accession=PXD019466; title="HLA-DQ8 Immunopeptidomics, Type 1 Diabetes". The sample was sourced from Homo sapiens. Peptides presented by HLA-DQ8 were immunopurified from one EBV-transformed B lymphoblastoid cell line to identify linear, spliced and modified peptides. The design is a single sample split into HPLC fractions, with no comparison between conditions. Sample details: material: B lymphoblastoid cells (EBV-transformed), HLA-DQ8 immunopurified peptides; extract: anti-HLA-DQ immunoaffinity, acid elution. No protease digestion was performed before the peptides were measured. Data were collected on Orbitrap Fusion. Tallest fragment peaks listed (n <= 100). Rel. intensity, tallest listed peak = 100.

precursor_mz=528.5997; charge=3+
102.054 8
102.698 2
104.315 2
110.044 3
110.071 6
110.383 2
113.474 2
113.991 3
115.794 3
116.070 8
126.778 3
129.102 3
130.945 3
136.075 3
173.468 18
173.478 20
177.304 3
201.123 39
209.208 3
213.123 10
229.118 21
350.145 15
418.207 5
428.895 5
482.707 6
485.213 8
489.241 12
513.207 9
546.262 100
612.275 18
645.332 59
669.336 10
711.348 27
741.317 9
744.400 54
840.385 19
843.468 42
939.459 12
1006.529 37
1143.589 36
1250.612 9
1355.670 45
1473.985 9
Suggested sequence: VEPDHYVVVGAQRD - 0.99
Modified residues: none; Chemical formula: C69H106N20O23; Monoisotopic mass: 1582.7740 Da; Matched intensity: 82%; Cleavages seen: 9 of 13; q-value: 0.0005; Protein's organism: Homo sapiens; Neutral mass: 1582.777 Da; Residues whose order the peaks leave open: V1-E2, P3-D4, Q12-D14
Fragment matches: [(102.054, "Imm-E"), (110.071, "Imm-H"), (136.075, "Imm-Y"), (201.123, "a2"), (229.118, "b2"), (350.145, "internal PDH"), (418.207, "y3"), (489.241, "y4"), (513.207, "internal PDHY"), (546.262, "y5"), (612.275, "internal PDHYV"), (645.332, "y6"), (669.336, "y12-H2O++"), (711.348, "internal PDHYVV"), (741.317, "b6"), (744.400, "y7"), (840.385, "b7"), (843.468, "y8"), (939.459, "b8"), (1006.529, "y9"), (1143.589, "y10"), (1355.670, "y12")]